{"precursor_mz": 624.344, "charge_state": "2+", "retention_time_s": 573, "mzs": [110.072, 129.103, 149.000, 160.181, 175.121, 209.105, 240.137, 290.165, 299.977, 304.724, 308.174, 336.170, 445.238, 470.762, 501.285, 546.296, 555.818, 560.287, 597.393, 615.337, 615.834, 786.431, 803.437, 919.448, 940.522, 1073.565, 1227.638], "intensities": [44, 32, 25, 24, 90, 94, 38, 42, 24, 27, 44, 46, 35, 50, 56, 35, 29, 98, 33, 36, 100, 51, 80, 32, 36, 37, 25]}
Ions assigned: 110.07 (Imm-H), 175.12 (y1+), 209.11 (b2+), 290.17 (b3-H2O+), 308.17 (b3+), 445.24 (b4+), 470.76 (y7++), 555.82 (y9++), 615.34 (parent-H2O++), 615.83 (parent-NH3++), 786.43 (y6-NH3+), 940.52 (y7+), 1073.57 (b9+)
Leading candidate: HAVHPVEFRR
Assignment confidence: secure, 98%
PTMs: none
Chemical formula: C56H86N20O13
Explained intensity: 54%
Bond coverage: 5 of 9
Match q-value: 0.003
Measured neutral mass: 1246.673 Da

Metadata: Organism(s): Desulfofundulus sp. TPOSR. The sample: strain: TPOSR (DSM 110707); genome: GCF_011393055.1; material: cells; treatment: lactate (20 mM) as electron donor; time: mid-exponential phase. The peptides come from proteins digested with trypsin. Instrument used: Orbitrap Exploris 480. Fragmentation used: HCD.